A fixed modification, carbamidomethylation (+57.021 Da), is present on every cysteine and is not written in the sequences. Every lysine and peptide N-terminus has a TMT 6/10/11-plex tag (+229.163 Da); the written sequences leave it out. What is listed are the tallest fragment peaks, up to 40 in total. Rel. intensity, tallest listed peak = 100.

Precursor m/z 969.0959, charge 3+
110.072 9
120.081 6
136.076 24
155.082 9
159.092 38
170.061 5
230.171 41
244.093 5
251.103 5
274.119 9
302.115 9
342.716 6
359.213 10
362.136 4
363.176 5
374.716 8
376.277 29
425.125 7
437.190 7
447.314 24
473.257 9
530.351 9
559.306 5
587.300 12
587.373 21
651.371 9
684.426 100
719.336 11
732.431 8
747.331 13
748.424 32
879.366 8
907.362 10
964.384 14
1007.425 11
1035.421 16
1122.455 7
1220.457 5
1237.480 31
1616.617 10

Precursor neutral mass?
Take the m/z, subtract 1.00728, multiply what remains by 3, and you get 2904.266 Da.

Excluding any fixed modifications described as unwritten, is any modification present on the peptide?
Modified: yes (oxidation on M19).

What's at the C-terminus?
Lysine, i.e. K.

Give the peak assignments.
- 376.277: y1+
- 447.314: y2+
- 651.371: y4+
- 748.424: y5+
- 374.716: y5++
- 359.213: b1+
- 473.257: b2+
- 587.300: b3+
- 747.331: b4+
- 907.362: b5+
- 964.384: b6+
- 1035.421: b7+
- 1122.455: b8+
- 530.351: y3-CH4SO+
- 587.373: y4-CH4SO+
- 684.426: y5-CH4SO+
- 342.716: y5-CH4SO++
- 559.306: a3+
- 719.336: a4+
- 879.366: a5+
- 1007.425: a7+
- 155.082: int PG
- 244.093: int EN
- 274.119: int DW-CO
- 302.115: int DW
- 136.076: imm(Y)
- 159.092: imm(W)
- 230.171: cleaved tag

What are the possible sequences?
#1 ENNCCGASNYTDWENIPGM[Oxidation]AK (90%)

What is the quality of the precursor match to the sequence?
The error is -7.7 ppm, given a calculated m/z of 969.1034.

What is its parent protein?
CD63 antigen (Cd63, P41731), residues 142 to 162.

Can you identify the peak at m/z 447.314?
The identity of the m/z 447.314 peak is y2+: the last 2 residues (AK), charge 1+.

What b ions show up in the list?
b1, b2, b3, b4, b5, b6, b7 and b8.